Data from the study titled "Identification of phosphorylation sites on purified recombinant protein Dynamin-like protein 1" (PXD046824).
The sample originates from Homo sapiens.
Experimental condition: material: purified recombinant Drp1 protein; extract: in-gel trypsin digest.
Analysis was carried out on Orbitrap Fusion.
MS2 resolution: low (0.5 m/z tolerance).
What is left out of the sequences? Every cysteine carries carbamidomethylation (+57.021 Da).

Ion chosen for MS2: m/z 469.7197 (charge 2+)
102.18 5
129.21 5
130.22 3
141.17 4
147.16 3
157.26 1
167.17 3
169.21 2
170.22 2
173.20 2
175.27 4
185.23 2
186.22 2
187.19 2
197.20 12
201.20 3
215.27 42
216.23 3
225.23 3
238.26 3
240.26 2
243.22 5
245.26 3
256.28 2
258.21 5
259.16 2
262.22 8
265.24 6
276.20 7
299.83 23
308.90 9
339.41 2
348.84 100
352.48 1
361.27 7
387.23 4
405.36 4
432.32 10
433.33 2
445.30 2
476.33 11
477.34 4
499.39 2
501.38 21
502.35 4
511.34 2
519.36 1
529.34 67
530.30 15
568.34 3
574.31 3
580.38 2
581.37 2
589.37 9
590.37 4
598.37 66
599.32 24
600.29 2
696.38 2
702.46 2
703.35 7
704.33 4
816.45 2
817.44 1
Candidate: ELPS[+79.9663]AVSR (prob. 98%)
Modifications: phosphorylation on S4; Calculated mass: 937.4270 Da; Explained intensity: 58%; Backbone bonds with an ion: 7 of 7; Source protein: Dynamin-1-like protein (DNM1L, O00429); Precursor neutral mass: 937.425 Da; Order taken from the database: none
Annotation:
m/z 175.27: y1
m/z 262.22: y2
m/z 361.27: y3
m/z 432.32: y4
m/z 599.32: y5
m/z 348.84: y6^2
m/z 405.36: y7^2
m/z 243.22: b2
m/z 245.26: y2-NH3
m/z 501.38: y5-H3PO4
m/z 598.37: y6-H3PO4
m/z 299.83: y6-H3PO4^2
m/z 225.23: b2-H2O
m/z 102.18: a1
m/z 215.27: a2
m/z 433.33: y4 13C
m/z 502.35: y5-H3PO4 13C
m/z 600.29: y5 13C